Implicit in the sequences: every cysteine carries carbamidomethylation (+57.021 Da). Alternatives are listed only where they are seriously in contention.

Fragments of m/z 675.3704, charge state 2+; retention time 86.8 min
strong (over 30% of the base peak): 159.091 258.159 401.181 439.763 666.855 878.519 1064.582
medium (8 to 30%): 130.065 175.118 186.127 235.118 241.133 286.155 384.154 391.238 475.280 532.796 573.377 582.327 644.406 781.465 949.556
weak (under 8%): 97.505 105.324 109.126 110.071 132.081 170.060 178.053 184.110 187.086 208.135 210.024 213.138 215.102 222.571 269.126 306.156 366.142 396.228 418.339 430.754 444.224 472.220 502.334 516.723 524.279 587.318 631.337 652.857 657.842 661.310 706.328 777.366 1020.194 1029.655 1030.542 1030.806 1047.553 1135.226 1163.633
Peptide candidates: {"WVDAPHAATILR": "99%"}
Elemental formula: C62H96N18O16
Calculated mass: 1348.7252 Da
Error: +0.8 ppm
Explained intensity: 80%
Bond coverage: 9 of 11
Peaks accounted for: y1 = 175.118 | y4 = 502.334 | y5 = 573.377 | y6 = 644.406 | y7 = 781.465 | y7^2 = 391.238 | y8 = 878.519 | y8^2 = 439.763 | y9 = 949.556 | y9^2 = 475.280 | y10 = 1064.582 | y10^2 = 532.796 | y11^2 = 582.327 | b2 = 286.155 | b3 = 401.181 | b4 = 472.220 | b6 = 706.328 | b7 = 777.366 | y8-H2O^2 = 430.754 | y10-NH3 = 1047.553 | y10-NH3^2 = 524.279 | a2 = 258.159 | a4 = 444.224 | prec-NH3^2 = 666.855 | internal-VD = 215.102 | internal-PH = 235.118 | internal-APH = 306.156 | imm. H = 110.071 | imm. W = 159.091

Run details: Species in the dataset: Leishmania tarentolae and Trypanosoma cruzi cruzi. Proteins precipitated in cold ammonium acetate/methanol, digested with trypsin, analysed by nanoLC-MS/MS on a Q Exactive Plus with EASY-nanoLC 1000, label-free. Peptides were generated by digestion with trypsin.